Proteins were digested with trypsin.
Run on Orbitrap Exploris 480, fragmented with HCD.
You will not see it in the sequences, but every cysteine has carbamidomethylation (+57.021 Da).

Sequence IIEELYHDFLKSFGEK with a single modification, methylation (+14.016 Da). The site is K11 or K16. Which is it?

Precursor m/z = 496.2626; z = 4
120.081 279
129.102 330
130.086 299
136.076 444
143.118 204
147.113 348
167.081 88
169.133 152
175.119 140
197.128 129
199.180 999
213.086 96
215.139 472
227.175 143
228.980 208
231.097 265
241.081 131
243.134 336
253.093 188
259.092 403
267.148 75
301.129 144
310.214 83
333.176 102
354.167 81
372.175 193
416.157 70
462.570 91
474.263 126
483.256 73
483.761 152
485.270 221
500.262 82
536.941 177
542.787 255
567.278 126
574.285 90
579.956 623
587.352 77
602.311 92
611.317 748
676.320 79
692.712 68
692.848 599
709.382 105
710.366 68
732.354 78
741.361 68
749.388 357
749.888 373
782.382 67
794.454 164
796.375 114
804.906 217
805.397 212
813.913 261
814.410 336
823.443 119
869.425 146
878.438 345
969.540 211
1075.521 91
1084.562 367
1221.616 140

K11 fits y1 at 147.113, y3 at 333.176 and y5 at 567.278; the alternative, K16, fails to. The site turns out to be K11: IIEELYHDFLK[+14.0157]SFGEK.

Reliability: high
Peaks accounted for:
147.113	y1
333.176	y3
567.278	y5
709.382	y6
969.540	y8
1084.562	y9
542.787	y9^2+
1221.616	y10
611.317	y10^2+
692.848	y11^2+
749.388	y12^2+
813.913	y13^2+
878.438	y14^2+
227.175	b2
129.102	y1-H2O
130.086	y1-NH3
602.311	y10-H2O^2+
804.906	y13-H2O^2+
805.397	y13-NH3^2+
869.425	y14-H2O^2+
199.180	a2
215.139	internal IE-CO
231.097	internal EE-CO
241.081	internal EE-H2O
243.134	internal IE
253.093	internal HD
259.092	internal EE
301.129	internal YH
354.167	internal IEE-H2O
372.175	internal IEE
416.157	internal YHD
120.081	imm(F)
136.076	imm(Y)
749.888	y12^2+ iso1
814.410	y13^2+ iso1